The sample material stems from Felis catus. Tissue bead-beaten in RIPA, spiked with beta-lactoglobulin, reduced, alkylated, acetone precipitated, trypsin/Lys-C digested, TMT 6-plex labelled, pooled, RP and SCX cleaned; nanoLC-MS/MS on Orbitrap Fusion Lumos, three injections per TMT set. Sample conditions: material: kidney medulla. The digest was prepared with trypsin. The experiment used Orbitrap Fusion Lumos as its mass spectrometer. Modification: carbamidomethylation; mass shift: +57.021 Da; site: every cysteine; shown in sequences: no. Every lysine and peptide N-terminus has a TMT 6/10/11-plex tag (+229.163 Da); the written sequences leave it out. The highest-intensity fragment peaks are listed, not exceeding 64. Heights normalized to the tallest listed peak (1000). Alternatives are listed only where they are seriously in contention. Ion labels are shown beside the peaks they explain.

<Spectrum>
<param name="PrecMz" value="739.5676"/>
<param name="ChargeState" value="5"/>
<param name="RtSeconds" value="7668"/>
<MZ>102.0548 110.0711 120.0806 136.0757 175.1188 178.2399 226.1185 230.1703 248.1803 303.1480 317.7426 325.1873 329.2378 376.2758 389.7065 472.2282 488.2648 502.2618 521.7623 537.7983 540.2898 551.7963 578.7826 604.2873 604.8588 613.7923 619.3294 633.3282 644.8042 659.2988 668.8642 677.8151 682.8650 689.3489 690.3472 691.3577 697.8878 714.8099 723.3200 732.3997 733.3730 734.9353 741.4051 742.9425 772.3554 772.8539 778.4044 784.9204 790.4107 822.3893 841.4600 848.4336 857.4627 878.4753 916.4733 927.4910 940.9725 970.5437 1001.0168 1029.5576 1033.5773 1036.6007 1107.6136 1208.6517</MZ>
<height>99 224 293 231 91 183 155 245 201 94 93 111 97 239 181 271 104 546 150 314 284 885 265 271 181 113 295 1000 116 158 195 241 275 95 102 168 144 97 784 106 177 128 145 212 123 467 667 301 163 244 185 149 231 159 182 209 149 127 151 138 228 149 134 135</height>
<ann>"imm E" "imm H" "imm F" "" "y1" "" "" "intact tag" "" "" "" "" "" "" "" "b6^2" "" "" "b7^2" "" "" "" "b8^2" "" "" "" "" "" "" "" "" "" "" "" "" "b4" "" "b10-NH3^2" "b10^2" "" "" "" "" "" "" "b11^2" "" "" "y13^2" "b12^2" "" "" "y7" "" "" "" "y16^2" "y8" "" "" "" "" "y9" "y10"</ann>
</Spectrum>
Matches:
1) ANEFHDVNCEVVAVSVDSHFTHLAWINTPR: fairly confident
Monoisotopic mass: 3692.7997 Da
Precursor mass error: +0.5 ppm
Backbone bonds with an ion: 14 of 29
Source protein: Thioredoxin-dependent peroxide reductase, mitochondrial (PRDX3, A0ABI7WRS3)
Position in protein: 120-149
Measured neutral mass: 3692.802 Da
Residues the ladder does not order: A1-F4, H5-D6, C9-E10, A13-V14, S15-D17, S18-F20, A24-P29